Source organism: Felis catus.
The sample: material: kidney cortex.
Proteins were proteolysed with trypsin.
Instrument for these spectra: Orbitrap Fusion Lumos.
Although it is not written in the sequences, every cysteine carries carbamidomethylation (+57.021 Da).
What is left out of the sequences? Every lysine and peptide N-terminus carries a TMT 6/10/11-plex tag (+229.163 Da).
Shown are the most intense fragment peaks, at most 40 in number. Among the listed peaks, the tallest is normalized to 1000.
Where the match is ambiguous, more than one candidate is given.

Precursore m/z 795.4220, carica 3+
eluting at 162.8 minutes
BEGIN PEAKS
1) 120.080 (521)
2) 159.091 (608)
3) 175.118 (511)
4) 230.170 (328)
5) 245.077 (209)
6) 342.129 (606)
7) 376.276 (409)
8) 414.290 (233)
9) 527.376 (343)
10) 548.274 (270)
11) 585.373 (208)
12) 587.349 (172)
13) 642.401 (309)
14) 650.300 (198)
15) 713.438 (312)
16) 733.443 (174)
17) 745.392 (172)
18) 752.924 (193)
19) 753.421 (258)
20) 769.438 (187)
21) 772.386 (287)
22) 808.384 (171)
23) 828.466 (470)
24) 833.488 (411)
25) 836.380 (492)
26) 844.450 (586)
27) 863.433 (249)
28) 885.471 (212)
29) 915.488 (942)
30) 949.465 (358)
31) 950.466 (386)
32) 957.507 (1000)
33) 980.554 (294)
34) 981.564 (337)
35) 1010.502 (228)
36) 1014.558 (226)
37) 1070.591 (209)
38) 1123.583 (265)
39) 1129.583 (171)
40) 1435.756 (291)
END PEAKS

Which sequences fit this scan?
- ALIN[Deamidated]ADELANDVAGAEALLDR (confident, 99%)

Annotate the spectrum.
y1	175.118
tag ion	230.170
int. DE	245.077
b2	414.290
b3	527.376
y5	587.349
b4	642.401
b5	713.438
b6	828.466
y8	844.450
y9	915.488
b7	957.507
y10	1014.558
b8	1070.591
y11	1129.583

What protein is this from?
Spectrin alpha, non-erythrocytic 1 (SPTAN1, A0ABI8AFI9), residues 382 to 402.